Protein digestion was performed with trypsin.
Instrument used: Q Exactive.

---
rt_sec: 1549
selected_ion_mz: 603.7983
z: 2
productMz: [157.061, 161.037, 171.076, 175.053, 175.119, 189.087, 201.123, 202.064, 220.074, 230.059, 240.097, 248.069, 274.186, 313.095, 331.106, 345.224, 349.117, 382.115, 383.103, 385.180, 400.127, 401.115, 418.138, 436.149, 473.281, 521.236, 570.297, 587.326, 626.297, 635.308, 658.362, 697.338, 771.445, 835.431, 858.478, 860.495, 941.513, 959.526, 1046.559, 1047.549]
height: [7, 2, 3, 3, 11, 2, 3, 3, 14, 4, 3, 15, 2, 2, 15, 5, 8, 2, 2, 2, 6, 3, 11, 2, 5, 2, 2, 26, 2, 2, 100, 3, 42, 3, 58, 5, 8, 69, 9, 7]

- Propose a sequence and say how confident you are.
  C(+57.02)STSIANQAVR - 0.99

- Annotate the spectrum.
  171.076 -> internal ST-H2O, 175.119 -> y1, 189.087 -> internal ST, 201.123 -> internal SI, 220.074 -> a2, 230.059 -> b2-H2O, 248.069 -> b2, 274.186 -> y2, 331.106 -> b3-H2O, 345.224 -> y3, 349.117 -> b3, 385.180 -> internal ANQA, 418.138 -> b4-H2O, 436.149 -> b4, 473.281 -> y4, 570.297 -> y5-NH3, 587.326 -> y5, 658.362 -> y6, 771.445 -> y7, 858.478 -> y8, 941.513 -> y9-H2O, 959.526 -> y9, 1046.559 -> y10